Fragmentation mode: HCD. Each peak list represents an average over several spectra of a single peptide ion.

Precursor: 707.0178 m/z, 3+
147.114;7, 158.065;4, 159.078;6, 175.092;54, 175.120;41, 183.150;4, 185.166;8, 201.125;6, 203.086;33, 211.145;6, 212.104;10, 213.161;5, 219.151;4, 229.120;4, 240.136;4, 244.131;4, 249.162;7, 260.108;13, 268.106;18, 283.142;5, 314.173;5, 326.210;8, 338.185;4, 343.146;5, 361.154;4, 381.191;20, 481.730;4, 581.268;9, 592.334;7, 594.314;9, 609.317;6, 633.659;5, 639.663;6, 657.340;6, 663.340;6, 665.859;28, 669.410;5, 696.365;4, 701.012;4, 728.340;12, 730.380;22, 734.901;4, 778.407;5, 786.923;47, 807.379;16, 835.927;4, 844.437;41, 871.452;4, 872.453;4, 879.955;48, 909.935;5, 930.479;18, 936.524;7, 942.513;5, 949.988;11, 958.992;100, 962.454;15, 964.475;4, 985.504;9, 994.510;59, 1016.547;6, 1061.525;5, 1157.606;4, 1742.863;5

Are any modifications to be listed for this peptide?
No, nothing to report.

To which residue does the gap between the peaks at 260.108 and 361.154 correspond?
A residue mass of 101.048, that of threonine (T), matches the observed gap of 101.046.

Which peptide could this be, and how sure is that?
1. MAGTADIEIRVPHFGYADR, probability 99%

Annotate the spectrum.
  175.120 y1
  581.268 y5
  728.340 y6
  962.454 y8
  481.730 y8^2+
  1061.525 y9
  609.317 y10^2+
  665.859 y11^2+
  730.380 y12^2+
  786.923 y13^2+
  844.437 y14^2+
  930.479 y16^2+
  958.992 y17^2+
  639.663 y17^3+
  994.510 y18^2+
  663.340 y18^3+
  203.086 b2
  260.108 b3
  361.154 b4
  1157.606 b11
  696.365 b13^2+
  657.340 y11-NH3^2+
  778.407 y13-NH3^2+
  835.927 y14-NH3^2+
  949.988 y17-H2O^2+
  985.504 y18-H2O^2+
  343.146 b4-H2O
  175.092 a2
  701.012 p-H2O^3+
  159.078 int. GT
  201.125 int. DI-CO
  229.120 int. DI